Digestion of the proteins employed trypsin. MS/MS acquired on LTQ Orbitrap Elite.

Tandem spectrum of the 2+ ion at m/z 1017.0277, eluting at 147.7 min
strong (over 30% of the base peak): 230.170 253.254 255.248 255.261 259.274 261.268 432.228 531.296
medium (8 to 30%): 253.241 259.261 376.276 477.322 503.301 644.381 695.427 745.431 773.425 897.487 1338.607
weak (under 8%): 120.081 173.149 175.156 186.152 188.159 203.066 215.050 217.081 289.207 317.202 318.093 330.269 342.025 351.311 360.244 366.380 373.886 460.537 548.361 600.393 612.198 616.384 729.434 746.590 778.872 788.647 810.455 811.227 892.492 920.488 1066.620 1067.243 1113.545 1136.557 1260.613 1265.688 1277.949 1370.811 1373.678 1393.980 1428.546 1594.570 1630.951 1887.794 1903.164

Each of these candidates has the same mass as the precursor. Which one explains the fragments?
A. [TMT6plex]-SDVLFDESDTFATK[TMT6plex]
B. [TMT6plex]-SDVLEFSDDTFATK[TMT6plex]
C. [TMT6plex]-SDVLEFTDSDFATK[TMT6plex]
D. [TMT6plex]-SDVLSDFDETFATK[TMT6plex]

Answer: C, [TMT6plex]-SDVLEFTDSDFATK[TMT6plex]. Count of matched b and y ions: 9 for A, 13 for B, 15 for C and 9 for D.

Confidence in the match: very high
Ions assigned:
  120.081 immonium F
  230.170 cleaved tag
  289.207 a1
  317.202 b1
  318.093 internal DSD
  376.276 y1
  432.228 b2
  477.322 y2
  503.301 a3
  531.296 b3
  548.361 y3
  616.384 a4
  644.381 b4
  695.427 y4
  745.431 a5
  773.425 b5
  810.455 y5
  892.492 a6
  897.487 y6
  920.488 b6
  1136.557 b8
  1260.613 y9
  1338.607 b10